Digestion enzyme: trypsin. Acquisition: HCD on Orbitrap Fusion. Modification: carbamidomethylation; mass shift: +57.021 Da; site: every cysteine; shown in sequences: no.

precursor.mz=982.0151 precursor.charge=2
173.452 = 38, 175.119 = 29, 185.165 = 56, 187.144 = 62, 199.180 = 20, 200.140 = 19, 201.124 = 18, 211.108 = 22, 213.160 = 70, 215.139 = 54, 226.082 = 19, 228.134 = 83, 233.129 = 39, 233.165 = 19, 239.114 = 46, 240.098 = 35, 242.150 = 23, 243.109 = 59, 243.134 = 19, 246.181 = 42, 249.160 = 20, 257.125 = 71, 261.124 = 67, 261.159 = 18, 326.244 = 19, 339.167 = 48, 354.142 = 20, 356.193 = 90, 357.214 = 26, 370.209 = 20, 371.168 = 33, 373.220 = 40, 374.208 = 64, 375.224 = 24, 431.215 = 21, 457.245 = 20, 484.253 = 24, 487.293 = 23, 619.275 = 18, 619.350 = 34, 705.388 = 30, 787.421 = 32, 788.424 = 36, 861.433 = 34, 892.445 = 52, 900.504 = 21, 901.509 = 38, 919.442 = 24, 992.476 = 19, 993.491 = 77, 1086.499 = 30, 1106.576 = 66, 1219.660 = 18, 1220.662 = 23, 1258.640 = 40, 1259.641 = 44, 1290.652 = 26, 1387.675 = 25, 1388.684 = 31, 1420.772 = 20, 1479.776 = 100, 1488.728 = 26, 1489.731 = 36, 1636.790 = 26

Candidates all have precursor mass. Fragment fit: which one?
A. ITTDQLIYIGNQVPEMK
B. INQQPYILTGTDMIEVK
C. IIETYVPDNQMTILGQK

Answer B: INQQPYILTGTDMIEVK. Matched b and y ions per candidate: 2 for A, 11 for B and 0 for C.

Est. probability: 0.99
Fragment annotation: 246.18 = y2 | 375.22 = y3 | 619.35 = y5 | 892.45 = y8 | 993.49 = y9 | 1106.58 = y10 | 1219.66 = y11 | 1479.78 = y13 | 228.13 = b2 | 356.19 = b3 | 484.25 = b4 | 357.21 = y3-H2O | 211.11 = b2-NH3 | 339.17 = b3-NH3 | 200.14 = a2 | 371.17 = int(NQQ) | 374.21 = int(PYI) | 487.29 = int(PYIL) | 1220.66 = y11+i